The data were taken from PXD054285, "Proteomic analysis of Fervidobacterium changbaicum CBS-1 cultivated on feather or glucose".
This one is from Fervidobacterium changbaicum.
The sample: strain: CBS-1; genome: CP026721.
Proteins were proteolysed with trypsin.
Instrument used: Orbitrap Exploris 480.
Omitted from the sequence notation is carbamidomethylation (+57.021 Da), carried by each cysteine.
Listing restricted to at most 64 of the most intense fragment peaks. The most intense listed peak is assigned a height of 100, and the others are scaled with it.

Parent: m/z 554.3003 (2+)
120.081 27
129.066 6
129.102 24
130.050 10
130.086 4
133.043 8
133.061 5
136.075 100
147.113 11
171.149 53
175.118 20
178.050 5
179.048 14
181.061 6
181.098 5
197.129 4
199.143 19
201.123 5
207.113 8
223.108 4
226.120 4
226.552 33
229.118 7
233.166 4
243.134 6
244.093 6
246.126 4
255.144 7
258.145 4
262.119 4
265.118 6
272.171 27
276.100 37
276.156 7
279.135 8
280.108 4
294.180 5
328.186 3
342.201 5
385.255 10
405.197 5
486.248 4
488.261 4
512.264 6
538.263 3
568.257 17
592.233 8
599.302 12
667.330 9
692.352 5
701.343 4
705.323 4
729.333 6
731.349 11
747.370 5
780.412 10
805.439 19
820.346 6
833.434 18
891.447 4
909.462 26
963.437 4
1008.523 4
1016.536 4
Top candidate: VVELVYEEK 0.99
Calculated monoisotopic mass: 1106.5859 Da | Intensity explained: 42% | Bonds covered: 8 of 8 | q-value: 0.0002 | From protein: 2-C-methyl-D-erythritol 2,4-cyclodiphosphate synthase (ispF, A0AAE5XCH9) | Location: 14-22 | Residues the ladder does not order: none
Matched peaks: 147.11 = y1, 276.16 = y2, 405.20 = y3, 568.26 = y4, 667.33 = y5, 780.41 = y6, 909.46 = y7, 1008.52 = y8, 199.14 = b2, 328.19 = b3, 129.10 = y1-H2O, 130.09 = y1-NH3, 258.15 = y2-H2O, 891.45 = y7-H2O, 171.15 = a2, 342.20 = VEL internal, 136.08 = immonium Y